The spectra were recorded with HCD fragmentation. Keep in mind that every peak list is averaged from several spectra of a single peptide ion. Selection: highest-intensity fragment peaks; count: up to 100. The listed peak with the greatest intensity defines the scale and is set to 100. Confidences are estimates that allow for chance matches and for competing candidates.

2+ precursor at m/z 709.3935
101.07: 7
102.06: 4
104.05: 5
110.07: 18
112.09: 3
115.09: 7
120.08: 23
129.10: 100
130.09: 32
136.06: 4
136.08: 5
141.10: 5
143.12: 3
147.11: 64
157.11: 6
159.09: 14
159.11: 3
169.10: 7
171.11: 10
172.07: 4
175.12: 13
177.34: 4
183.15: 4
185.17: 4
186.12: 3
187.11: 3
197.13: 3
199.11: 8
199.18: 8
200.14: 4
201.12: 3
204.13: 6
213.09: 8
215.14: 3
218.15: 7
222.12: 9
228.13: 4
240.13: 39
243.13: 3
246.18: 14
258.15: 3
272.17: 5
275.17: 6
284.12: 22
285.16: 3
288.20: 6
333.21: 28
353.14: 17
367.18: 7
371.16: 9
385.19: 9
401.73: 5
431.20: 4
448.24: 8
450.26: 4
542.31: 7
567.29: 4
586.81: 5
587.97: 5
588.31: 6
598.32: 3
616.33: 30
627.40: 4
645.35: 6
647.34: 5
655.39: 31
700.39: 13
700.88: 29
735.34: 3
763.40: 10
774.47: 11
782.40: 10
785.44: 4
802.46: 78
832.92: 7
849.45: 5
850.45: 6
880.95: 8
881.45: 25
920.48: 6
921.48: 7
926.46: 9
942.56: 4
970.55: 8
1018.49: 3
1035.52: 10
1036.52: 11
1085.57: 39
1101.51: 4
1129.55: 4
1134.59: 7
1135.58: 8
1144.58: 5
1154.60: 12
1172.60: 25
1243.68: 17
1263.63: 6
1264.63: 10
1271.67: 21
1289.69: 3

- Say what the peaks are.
  147.11: y1, 246.18: y2, 333.21: y3, 448.24: y4, 616.33: y6, 763.40: y7, 542.31: b5, 655.39: b6, 802.46: b7, 401.73: b7++, 450.26: b8++, 970.55: b9, 1085.57: b10, 1172.60: b11, 586.81: b11++, 1271.67: b12, 129.10: y1-H2O, 130.09: y1-NH3, 598.32: y6-H2O, 1154.60: b11-H2O, 627.40: a6, 774.47: a7, 942.56: a9, 1243.68: a12, 700.39: p-H2O++, 700.88: p-NH3++, 141.10: internal-PA-CO, 159.11: internal-SV-CO, 169.10: internal-PA, 187.11: internal-SV, 240.13: internal-TGV-H2O, 258.15: internal-TGV, 284.12: internal-PAD, 371.16: internal-PADS, 431.20: internal-FPAD, 101.07: imm Q, 112.09: imm R-NH3, 120.08: imm F

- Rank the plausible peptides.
  RQTGVIFPADSVK (secure, 99%)

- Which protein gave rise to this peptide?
  Uncharacterized oxidoreductase YgjR (ygjR, P42599), residues 315 to 327.

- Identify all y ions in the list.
  y1, y2, y3, y4, y6 and y7.